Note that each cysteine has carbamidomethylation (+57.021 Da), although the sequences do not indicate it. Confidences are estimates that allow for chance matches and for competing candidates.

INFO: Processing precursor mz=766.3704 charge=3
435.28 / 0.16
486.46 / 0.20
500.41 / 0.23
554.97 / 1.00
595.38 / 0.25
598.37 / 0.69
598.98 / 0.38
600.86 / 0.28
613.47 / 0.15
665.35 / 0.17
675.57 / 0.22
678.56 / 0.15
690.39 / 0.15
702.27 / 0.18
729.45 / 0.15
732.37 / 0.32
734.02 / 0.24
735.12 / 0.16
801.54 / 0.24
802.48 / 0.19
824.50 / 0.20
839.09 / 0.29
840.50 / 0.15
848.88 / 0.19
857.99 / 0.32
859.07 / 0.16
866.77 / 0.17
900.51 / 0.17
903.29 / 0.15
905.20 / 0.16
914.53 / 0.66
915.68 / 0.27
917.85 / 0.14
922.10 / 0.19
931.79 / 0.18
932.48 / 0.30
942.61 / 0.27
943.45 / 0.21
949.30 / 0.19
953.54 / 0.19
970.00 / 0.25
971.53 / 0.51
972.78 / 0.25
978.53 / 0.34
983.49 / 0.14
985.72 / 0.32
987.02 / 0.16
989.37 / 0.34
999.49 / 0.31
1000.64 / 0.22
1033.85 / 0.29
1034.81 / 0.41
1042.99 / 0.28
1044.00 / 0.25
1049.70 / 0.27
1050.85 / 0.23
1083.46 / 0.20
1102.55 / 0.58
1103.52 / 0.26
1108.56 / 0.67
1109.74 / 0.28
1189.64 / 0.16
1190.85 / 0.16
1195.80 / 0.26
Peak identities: y3+ = 435.28, y5+ = 665.35, y8+ = 1108.56, y8++ = 554.97, y9++ = 598.37, y14++ = 848.88, y17++ = 978.53, y18++ = 1042.99, b9+ = 914.53, b10+ = 971.53, b10++ = 486.46, b11+ = 1102.55, b12+ = 1189.64, b12++ = 595.38, b10-H2O+ = 953.54, b9+ 13C = 915.68, b11+ 13C = 1103.52, y8+ 13C = 1109.74
Candidate: IVEGSDAEIGMSPW(diox)QVMLFR
Confidence: 0.85
Mods: dioxidation on W14
Calculated mass: 2296.0868 Da
Precursor mass error: +1.1 ppm
Intensity explained: 40%
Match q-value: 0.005

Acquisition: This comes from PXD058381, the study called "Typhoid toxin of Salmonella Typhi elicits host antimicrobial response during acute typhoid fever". Sample organism: Homo sapiens. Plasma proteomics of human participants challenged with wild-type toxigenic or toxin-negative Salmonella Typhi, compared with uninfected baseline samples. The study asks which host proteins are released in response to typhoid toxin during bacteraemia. Sample conditions: material: blood plasma, immunodepleted of 14 abundant proteins. Proteolysis: trypsin. MS instrument: LTQ Orbitrap Elite | fragmentation: CID. Fragment masses are of low resolution, good to about 0.5 m/z.